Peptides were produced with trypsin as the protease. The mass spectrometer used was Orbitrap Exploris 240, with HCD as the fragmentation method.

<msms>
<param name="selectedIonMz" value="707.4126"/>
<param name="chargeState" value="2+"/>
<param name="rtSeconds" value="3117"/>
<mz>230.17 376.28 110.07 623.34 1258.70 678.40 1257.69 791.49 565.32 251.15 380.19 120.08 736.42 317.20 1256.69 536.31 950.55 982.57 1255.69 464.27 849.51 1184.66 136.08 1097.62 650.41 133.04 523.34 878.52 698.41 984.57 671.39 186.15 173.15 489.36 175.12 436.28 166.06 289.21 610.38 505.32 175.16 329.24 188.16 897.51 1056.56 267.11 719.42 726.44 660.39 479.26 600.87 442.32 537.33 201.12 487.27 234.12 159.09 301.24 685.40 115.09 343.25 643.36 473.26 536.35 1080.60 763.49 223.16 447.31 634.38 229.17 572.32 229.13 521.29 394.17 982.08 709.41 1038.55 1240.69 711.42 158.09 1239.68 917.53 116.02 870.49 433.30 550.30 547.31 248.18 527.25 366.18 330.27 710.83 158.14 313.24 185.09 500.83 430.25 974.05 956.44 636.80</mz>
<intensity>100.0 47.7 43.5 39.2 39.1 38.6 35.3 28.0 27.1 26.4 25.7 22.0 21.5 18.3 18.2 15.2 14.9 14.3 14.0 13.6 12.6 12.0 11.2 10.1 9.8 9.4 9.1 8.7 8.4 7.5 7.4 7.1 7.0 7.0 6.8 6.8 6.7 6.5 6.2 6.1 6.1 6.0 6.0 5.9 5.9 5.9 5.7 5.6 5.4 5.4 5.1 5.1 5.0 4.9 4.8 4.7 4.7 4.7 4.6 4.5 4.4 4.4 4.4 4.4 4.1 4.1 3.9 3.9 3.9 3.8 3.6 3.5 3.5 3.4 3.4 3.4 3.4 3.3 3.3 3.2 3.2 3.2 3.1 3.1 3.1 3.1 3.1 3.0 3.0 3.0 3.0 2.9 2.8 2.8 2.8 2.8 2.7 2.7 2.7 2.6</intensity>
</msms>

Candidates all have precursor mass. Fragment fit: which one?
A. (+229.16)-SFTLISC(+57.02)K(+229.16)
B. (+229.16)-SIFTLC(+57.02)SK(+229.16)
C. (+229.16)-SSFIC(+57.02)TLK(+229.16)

A fits best. Matching the b and y ions to the spectrum gives 14 for A, 8 for B and 5 for C.

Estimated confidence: secure
Fragment annotation: imm. F 120.08 | imm. C(cam) 133.04 | whole tag 230.17 | a1 289.21 | b1 317.20 | y1 376.28 | a2 436.28 | b2 464.27 | y2 536.31 | a3 537.33 | b3-H2O 547.31 | b3 565.32 | y3 623.34 | a4 650.41 | b4-H2O 660.39 | b4 678.40 | precursor-H2O^2+ 698.41 | y4 736.42 | a5 763.49 | b5 791.49 | y5 849.51 | b6 878.52 | y6 950.55 | b7 1038.55 | y7-NH3 1080.60 | y7 1097.62